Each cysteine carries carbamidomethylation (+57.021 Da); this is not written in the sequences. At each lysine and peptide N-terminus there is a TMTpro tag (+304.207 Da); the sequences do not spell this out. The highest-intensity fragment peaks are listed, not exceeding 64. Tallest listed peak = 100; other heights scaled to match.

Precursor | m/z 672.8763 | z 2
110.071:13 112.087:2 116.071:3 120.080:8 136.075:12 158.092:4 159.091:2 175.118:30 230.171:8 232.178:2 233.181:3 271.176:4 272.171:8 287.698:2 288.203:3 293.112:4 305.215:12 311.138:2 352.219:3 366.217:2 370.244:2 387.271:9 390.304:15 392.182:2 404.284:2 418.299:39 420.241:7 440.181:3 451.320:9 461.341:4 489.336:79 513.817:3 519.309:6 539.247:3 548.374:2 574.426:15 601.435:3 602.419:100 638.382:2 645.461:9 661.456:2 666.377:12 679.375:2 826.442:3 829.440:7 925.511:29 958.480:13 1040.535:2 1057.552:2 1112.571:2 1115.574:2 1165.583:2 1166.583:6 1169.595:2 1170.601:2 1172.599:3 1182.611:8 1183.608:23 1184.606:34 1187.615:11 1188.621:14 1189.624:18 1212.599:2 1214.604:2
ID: DVFYEVLR
Reliability: high
Competing matches: none
Mass error: -2.2 ppm | Explained intensity: 28% | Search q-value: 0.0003 | From protein: Codanin-1 (CDAN1, Q8IWY9) | Protein positions: 457-464 | Protein's organism: Homo sapiens | Measured neutral mass: 1343.738 Da | Residues the ladder does not order: none
Fragment ions: 175.118 -> y1, 288.203 -> y2, 387.271 -> y3, 679.375 -> y5, 826.442 -> y6, 925.511 -> y7, 420.241 -> b1, 519.309 -> b2, 666.377 -> b3, 829.440 -> b4, 958.480 -> b5, 1057.552 -> b6, 158.092 -> y1-NH3, 271.176 -> y2-NH3, 370.244 -> y3-NH3, 638.382 -> a3, 392.182 -> internal YEV, 440.181 -> internal FYE, 539.247 -> internal VFYE, 112.087 -> imm(R-NH3), 120.080 -> imm(F), 136.075 -> imm(Y), 305.215 -> cleaved tag

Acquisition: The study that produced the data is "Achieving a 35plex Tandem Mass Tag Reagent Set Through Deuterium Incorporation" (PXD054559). Origin (species): Homo sapiens. Sample conditions: material: cells. enzyme=trypsin. Fragmentation | HCD.